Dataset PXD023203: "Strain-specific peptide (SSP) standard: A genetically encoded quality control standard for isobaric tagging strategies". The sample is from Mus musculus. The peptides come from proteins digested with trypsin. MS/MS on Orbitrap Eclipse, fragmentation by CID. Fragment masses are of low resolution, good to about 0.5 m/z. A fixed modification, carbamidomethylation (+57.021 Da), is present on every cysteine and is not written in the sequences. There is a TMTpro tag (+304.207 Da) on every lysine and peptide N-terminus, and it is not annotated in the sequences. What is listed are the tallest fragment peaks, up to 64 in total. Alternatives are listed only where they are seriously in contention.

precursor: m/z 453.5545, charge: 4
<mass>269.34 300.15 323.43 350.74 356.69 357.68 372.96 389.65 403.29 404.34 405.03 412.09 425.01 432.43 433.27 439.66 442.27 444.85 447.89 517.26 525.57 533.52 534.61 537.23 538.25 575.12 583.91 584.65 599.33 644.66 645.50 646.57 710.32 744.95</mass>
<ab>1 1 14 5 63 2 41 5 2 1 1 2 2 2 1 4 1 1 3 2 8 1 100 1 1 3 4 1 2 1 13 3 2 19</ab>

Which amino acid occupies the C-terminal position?
That is lysine (K).

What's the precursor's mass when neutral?
Computed: 1810.189 Da. Method: (m/z − 1.00728) × 4.

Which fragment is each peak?
534.61	y4++
356.69	y4+++
583.91	y5++
389.65	y5+++
645.50	b3
323.43	b3++
372.96	b4++
525.57	y4-H2O++
575.12	y5-H2O++
646.57	b3 M+1

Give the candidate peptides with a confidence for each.
VIQVPSKK (confidence 0.95)

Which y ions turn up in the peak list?
y4 and y5.

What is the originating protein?
Selenium-binding protein 2 (Selenbp2, Q63836), residues 290 to 297 (other genes whose proteins hold it: 1).

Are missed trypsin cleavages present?
1, located after K7.

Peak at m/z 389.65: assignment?
Ion: y5+++. m/z: 389.65. Corresponds to the last 5 residues (VPSKK), charge 3+.